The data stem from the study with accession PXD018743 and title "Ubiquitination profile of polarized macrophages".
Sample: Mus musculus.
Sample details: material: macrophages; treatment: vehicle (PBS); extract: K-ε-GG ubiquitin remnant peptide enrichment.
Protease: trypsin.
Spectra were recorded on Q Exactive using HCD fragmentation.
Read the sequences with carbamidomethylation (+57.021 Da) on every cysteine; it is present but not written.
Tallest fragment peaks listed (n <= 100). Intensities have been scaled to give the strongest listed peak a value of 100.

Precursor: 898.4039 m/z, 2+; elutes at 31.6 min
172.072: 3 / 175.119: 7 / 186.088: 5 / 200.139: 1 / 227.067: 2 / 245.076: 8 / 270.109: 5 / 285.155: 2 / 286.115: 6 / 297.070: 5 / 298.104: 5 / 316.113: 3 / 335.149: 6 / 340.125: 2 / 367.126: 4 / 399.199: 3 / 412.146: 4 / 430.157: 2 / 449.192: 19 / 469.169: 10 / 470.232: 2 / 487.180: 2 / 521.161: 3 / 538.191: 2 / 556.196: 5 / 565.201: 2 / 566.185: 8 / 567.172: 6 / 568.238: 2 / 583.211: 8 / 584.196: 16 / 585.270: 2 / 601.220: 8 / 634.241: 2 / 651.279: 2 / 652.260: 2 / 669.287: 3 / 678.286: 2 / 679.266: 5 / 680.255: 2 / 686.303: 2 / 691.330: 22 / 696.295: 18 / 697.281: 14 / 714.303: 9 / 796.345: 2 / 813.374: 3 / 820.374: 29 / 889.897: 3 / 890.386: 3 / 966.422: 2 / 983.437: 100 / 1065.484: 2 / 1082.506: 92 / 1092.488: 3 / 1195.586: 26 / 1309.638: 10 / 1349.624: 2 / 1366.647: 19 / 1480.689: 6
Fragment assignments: 175.119 y1 +R, 335.149 y2 +C, 449.192 y3 +N, 691.330 y4 +K(gg), 820.374 y5 +E, 983.437 y6 +Y, 1082.506 y7 +V, 1195.586 y8 +I, 1309.638 y9 +N, 1366.647 y10 +G, 1480.689 y11 +N, 245.076 b2 +ED, 316.113 b3 +A, 430.157 b4 +N, 487.180 b5 +G, 601.220 b6 +N, 714.303 b7 +I, 813.374 b8 +V, 1065.484 y7-NH3, 1349.624 y10-NH3, 227.067 b2-H2O, 298.104 b3-H2O, 412.146 b4-H2O, 469.169 b5-H2O, 583.211 b6-H2O, 584.196 b6-NH3, 696.295 b7-H2O, 697.281 b7-NH3, 796.345 b8-NH3, 889.897 parent-NH3++, 172.072 internal NG, 186.088 internal AN, 285.155 internal GNI, 286.115 internal NGN, 399.199 internal NGNI
Matches: {"EDANGNIVYEK(gg)NCR": "confident"}
Elemental formula: C72H114N24O28S | Precursor mass error: -1.3 ppm | Share of listed intensity explained: 86% | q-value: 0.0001 | Protein match: Transmembrane glycoprotein NMB (Gpnmb, Q99P91) | Neutral mass: 1794.793 Da | Order not fixed by the main ion series: E1-D2